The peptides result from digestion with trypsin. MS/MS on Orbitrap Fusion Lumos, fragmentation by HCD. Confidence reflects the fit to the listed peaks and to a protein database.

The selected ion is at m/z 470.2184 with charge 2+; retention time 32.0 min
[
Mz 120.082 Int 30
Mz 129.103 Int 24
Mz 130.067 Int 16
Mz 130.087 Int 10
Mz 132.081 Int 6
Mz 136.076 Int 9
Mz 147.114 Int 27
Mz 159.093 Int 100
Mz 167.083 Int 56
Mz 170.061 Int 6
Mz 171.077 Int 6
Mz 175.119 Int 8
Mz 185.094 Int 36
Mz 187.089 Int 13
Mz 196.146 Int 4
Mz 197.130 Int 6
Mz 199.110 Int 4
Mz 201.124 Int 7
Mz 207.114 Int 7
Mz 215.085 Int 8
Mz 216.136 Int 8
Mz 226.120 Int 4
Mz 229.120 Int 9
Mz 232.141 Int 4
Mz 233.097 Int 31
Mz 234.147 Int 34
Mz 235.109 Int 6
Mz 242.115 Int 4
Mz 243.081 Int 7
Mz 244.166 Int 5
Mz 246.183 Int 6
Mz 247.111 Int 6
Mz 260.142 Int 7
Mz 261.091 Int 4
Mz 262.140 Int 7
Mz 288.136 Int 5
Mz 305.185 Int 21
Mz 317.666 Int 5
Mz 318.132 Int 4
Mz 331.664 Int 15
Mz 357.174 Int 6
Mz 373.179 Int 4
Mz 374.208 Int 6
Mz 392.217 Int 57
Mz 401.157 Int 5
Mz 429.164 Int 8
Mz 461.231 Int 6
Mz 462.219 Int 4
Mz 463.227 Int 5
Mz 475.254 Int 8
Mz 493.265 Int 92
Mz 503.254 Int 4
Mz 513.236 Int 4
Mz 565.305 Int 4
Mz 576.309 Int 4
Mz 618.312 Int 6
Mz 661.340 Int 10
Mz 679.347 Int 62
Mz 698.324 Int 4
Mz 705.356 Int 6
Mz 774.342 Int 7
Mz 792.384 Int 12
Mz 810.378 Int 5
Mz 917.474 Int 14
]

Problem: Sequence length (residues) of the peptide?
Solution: A total of 8 residues.

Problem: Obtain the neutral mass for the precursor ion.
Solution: The value is 938.422 Da, the product of (m/z − 1.00728) and 2.

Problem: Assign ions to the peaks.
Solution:
ion	m/z
y1 +K	147.114
y2 +S	234.147
y3 +A	305.185
y4 +S	392.217
y5 +T	493.265
y6 +W	679.347
b2 +EM	261.091
y1-H2O	129.103
y1-NH3	130.087
y2-H2O	216.136
y4-H2O	374.208
y5-H2O	475.254
y6-H2O	661.340
y6-NH3²⁺	331.664
y7-H2O	792.384
b2-H2O	243.081
b3-H2O	429.164
a2	233.097
int WT-CO	260.142
int WT	288.136
int MW	318.132
immonium W	159.093

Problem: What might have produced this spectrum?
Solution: EMWTSASK (confident, 99%)